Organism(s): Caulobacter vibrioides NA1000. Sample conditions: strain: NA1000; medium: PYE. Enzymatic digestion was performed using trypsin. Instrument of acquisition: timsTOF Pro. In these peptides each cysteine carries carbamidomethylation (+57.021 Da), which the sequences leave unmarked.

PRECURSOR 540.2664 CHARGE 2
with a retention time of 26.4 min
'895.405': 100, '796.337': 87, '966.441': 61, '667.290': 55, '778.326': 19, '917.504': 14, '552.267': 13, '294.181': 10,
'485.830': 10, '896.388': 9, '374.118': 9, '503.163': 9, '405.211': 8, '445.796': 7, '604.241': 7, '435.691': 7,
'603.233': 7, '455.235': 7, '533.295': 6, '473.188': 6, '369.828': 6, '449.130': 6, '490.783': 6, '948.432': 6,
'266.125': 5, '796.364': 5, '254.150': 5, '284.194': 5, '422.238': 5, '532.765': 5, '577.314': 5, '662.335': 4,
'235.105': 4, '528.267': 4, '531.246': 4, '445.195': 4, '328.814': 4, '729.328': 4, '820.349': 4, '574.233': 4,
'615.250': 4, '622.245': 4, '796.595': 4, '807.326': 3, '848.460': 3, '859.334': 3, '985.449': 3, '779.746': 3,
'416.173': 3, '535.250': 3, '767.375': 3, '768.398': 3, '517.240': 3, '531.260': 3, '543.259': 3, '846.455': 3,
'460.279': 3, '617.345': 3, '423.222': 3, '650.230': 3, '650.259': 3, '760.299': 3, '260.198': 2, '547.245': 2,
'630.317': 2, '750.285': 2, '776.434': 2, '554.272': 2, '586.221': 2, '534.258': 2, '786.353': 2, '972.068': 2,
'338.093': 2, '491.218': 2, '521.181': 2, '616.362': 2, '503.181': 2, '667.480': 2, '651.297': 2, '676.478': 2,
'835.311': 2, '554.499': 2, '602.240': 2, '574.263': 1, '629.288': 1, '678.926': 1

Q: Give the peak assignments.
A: 294.181 -> y2 +FK | 423.222 -> y3 +E | 552.267 -> y4 +E | 667.290 -> y5 +D | 796.337 -> y6 +E | 895.405 -> y7 +V | 966.441 -> y8 +A | 284.194 -> b3 +LAV | 528.267 -> b5 +ED | 786.353 -> b7 +EE | 405.211 -> y3-H2O | 534.258 -> y4-H2O | 650.259 -> y5-NH3 | 778.326 -> y6-H2O | 948.432 -> y8-H2O | 531.260 -> p-H2O(2+) | 374.118 -> int. EDE | 473.188 -> int. VEDE | 503.163 -> int. EDEE

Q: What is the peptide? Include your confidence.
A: LAVEDEEFK, 99%

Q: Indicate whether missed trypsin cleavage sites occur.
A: The peptide contains none.

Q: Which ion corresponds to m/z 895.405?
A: m/z: 895.405 | Ion: y7 | Description: the last 7 residues (VEDEEFK), charge 1+

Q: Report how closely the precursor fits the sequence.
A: Using the theoretical m/z of 540.2664, one obtains an error of 0.0 ppm.